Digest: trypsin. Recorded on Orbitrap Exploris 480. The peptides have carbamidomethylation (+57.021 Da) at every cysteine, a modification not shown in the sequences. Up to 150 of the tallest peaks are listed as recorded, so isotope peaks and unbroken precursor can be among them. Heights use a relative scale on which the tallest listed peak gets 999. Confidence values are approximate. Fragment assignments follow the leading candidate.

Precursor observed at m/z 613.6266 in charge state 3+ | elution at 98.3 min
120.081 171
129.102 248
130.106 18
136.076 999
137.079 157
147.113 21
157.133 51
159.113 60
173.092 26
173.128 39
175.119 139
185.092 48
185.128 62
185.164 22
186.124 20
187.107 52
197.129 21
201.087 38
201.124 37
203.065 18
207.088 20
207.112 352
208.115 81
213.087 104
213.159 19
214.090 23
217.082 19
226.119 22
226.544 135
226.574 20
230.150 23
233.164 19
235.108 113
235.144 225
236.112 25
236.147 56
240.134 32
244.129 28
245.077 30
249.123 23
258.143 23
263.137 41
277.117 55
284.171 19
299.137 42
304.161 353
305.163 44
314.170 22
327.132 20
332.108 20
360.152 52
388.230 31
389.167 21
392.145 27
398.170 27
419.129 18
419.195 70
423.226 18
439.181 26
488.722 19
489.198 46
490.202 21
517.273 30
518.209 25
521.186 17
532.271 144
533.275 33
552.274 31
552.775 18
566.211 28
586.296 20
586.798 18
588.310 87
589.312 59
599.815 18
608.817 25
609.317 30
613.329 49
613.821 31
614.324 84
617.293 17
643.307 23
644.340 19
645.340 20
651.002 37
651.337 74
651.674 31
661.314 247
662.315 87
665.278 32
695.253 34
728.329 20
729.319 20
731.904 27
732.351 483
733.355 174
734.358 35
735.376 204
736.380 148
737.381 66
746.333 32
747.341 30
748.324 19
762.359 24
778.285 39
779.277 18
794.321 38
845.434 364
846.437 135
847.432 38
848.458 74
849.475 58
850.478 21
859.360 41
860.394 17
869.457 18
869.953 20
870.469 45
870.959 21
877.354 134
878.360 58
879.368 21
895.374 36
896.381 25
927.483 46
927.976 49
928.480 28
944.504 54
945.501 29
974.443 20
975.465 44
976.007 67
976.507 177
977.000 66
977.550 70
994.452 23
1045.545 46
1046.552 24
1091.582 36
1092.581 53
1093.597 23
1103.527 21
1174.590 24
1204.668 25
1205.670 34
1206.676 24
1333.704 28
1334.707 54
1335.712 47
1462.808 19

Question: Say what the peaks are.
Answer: 175.12 -> y1; 304.16 -> y2; 532.27 -> y4; 661.31 -> y5; 732.35 -> y6; 845.43 -> y7; 423.23 -> y7++; 944.50 -> y8; 1045.55 -> y9; 1174.59 -> y10; 187.11 -> b2; 389.17 -> b4; 518.21 -> b5; 665.28 -> b6; 794.32 -> b7; 895.37 -> b8; 643.31 -> y5-H2O; 927.48 -> y8-NH3; 877.35 -> b8-H2O; 159.11 -> a2; 314.17 -> int. LAE; 332.11 -> int. SDE; 392.15 -> int. DEF; 521.19 -> int. DEFE; 120.08 -> immonium F; 305.16 -> y2 isotope; 533.28 -> y4 isotope; 662.32 -> y5 isotope; 733.36 -> y6 isotope; 734.36 -> y6 2nd isotope; 846.44 -> y7 isotope; 878.36 -> b8-H2O isotope; 879.37 -> b8-H2O 2nd isotope; 896.38 -> b8 isotope; 928.48 -> y8-NH3 isotope; 945.50 -> y8 isotope; 1046.55 -> y9 isotope

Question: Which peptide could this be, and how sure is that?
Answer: VSSDEFETVLAELDER
ID confidence: very high

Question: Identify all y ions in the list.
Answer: y1, y2, y4, y5, y6, y7, y8, y9 and y10.

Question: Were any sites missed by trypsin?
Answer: Missed sites: 0.

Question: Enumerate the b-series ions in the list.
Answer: b2, b4, b5, b6, b7 and b8.

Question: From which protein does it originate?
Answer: Uncharacterized protein (Ferpe_1916, H9UEM2), residues 49 to 64.